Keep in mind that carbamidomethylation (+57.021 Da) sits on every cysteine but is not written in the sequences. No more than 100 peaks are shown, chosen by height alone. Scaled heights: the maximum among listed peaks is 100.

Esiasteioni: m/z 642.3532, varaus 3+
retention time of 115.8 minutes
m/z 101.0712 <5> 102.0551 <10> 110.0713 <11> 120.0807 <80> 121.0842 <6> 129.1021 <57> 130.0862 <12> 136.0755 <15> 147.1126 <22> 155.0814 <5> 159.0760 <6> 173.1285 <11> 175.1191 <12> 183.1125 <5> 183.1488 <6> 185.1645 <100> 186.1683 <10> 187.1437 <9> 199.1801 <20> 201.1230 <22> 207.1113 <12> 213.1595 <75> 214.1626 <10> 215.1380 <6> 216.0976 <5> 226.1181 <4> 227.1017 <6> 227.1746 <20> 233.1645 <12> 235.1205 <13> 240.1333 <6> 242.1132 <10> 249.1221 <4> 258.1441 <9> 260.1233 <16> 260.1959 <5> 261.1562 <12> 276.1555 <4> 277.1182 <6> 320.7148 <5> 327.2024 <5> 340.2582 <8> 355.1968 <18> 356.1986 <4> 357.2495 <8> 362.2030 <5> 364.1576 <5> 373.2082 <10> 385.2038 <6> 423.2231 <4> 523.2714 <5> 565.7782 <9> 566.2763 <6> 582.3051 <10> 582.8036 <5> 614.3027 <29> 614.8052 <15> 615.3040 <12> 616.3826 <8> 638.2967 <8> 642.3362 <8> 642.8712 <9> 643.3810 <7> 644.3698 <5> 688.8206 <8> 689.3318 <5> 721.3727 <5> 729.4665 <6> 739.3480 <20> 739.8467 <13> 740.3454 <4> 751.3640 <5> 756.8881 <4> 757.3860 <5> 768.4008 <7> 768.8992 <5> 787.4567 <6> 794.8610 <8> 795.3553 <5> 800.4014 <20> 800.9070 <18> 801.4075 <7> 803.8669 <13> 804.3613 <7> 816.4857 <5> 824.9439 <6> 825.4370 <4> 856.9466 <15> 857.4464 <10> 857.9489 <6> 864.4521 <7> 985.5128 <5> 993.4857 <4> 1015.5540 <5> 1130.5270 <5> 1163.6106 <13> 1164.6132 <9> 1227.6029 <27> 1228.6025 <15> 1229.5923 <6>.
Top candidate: VLISATLPHEILEM[Oxidation]TNK, probability 0.99
Formula: C85H145N21O27S
Intensity explained: 54%
Bond coverage: 12 of 16
Source protein: Eukaryotic initiation factor 4A-III (EIF4A3, P38919)
Organism: Homo sapiens
Precursor neutral mass: 1924.038 Da
Interpreted peaks: 102.0551 = E immonium | 110.0713 = H immonium | 129.1021 = y1-H2O | 130.0862 = y1-NH3 | 147.1126 = y1 | 185.1645 = a2 | 186.1683 = a2 isotope | 213.1595 = b2 | 214.1626 = b2 isotope | 242.1132 = int(SAT-H2O) | 260.1233 = int(SAT) | 261.1562 = y2 | 362.2030 = y3 | 373.2082 = int(ISAT) | 565.7782 = y9(2+) | 566.2763 = y9(2+) isotope | 582.3051 = y10-CH4SO(2+) | 582.8036 = y10-CH4SO(2+) isotope | 614.3027 = y10(2+) | 614.8052 = y10(2+) isotope | 615.3040 = y10(2+) 2nd isotope | 721.3727 = y12(2+) | 751.3640 = y6 | 756.8881 = y13(2+) | 757.3860 = y13(2+) isotope | 768.4008 = y14-CH4SO(2+) | 768.8992 = y14-CH4SO(2+) isotope | 800.4014 = y14(2+) | 800.9070 = y14(2+) isotope | 801.4075 = y14(2+) 2nd isotope | 824.9439 = y15-CH4SO(2+) | 856.9466 = y15(2+) | 857.4464 = y15(2+) isotope | 857.9489 = y15(2+) 2nd isotope | 864.4521 = y7 | 993.4857 = y8 | 1163.6106 = y10-CH4SO | 1164.6132 = y10-CH4SO isotope | 1227.6029 = y10 | 1228.6025 = y10 isotope

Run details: Species of origin: Homo sapiens. Experimental condition: strain: primary erythroid progenitor (CFU-E) cells; material: whole cell lysate; clinical group: healthy donor; treatment: unstimulated, growth factor deprived; method: label-free LC-MS/MS, Q Exactive. Ion dissociation was performed by HCD.